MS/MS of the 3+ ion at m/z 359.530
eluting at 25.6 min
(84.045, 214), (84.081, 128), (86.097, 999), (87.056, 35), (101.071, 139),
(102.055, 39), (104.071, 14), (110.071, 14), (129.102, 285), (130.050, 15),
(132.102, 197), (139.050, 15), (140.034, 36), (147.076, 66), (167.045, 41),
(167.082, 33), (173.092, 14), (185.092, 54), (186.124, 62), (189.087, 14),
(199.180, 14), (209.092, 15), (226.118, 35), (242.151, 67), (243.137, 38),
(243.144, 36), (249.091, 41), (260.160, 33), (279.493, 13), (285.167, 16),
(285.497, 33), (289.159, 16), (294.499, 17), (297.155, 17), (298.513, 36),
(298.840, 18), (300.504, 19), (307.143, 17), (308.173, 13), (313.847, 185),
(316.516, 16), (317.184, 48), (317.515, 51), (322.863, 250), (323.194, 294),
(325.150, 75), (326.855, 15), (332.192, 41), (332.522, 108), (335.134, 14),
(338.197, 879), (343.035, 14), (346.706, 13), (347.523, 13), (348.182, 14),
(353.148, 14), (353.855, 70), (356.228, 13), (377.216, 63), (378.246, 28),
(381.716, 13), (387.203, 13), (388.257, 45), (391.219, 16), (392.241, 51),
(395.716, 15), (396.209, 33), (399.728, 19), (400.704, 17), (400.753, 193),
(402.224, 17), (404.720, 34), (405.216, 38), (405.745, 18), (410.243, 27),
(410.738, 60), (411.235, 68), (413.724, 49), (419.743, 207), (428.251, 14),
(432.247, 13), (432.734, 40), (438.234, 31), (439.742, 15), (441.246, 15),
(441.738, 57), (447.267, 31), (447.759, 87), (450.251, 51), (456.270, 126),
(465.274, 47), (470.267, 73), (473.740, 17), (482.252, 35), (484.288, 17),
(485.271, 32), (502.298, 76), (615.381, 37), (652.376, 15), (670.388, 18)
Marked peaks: y1 +L = 132.102; y2 +Q = 260.160; y3 +K = 388.257; y4 +N = 502.298; y5 +I = 615.381; y7^2+ +GK = 400.753; y8^2+ +E = 465.274; y2-18 = 242.151; y2-17 = 243.137; y4-18 = 484.288; y4-17 = 485.271; y7-17^2+ = 392.241; y8-18^2+ = 456.270; b7-17^2+ = 400.704; a2 = 249.091; prec-64^3+ = 338.197; prec-17^3+ = 353.855; int KIN = 356.228; int EGKI = 428.251; immonium E-18 = 84.045; immonium K-17 = 84.081; immonium L/I = 86.097; immonium N = 87.056; immonium Q = 101.071; immonium E = 102.055
Rank 1: M[Oxidation]EGKINKQL [0.99]
Elemental formula: C45H81N13O15S
Intensity explained: 51%
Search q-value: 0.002
Residues the ladder does not order: G3-K4

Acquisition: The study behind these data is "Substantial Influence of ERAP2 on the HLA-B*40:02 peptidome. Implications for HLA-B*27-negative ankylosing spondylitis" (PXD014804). Source species: Homo sapiens. Sample conditions: strain: HMy2.C1R transfected with HLA-B*40:02; material: B lymphoblastoid cells; extract: HLA class I-bound peptides (W6/32 immunoaffinity, acid elution). These peptides were analyzed without prior protease digestion. The instrument was Q Exactive, and the fragmentation method was HCD.